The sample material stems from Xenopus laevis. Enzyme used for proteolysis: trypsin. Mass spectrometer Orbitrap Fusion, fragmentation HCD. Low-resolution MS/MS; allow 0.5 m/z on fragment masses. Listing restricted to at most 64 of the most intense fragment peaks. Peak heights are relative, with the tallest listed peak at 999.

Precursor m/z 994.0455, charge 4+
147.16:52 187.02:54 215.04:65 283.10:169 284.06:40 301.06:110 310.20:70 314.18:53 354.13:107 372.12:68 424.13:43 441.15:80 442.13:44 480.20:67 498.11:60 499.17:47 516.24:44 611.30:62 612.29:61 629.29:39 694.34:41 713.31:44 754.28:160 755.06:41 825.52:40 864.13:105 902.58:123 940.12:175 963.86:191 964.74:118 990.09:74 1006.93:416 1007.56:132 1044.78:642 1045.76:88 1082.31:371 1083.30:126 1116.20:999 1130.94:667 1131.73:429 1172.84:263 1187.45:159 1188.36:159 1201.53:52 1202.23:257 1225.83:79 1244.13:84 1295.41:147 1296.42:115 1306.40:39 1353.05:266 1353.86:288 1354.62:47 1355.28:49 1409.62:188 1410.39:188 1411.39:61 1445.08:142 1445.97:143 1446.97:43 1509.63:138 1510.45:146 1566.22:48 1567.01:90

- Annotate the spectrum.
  {"y1": 147.16, "y2": 310.20, "y18++": 1082.31, "y19++": 1130.94, "y19+++": 754.28, "y20++": 1187.45, "y22++": 1295.41, "y22+++": 864.13, "y23++": 1353.05, "y23+++": 902.58, "y24++": 1409.62, "y24+++": 940.12, "y25++": 1445.08, "y25+++": 963.86, "y26++": 1509.63, "y26+++": 1006.93, "y27++": 1566.22, "y32+++": 1201.53, "b2": 187.02, "b3": 301.06, "b4": 372.12, "b6": 516.24, "b7": 629.29, "y13-NH3": 1567.01, "b3-H2O": 283.10, "b4-H2O": 354.13, "b5-H2O": 441.15, "b6-H2O": 498.11, "b7-H2O": 611.30, "b8-NH3": 713.31, "b9-H2O": 825.52}

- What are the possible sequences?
  EGNASGITLLEALDCIIPPQRPTNKPLRLPLQDVYK, 99%

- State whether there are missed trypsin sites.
  missed=1; after R28.

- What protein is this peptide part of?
  Elongation factor 1-alpha, oocyte form (P17508), residues 220 to 255 (not unique: other genes encoding it, 1).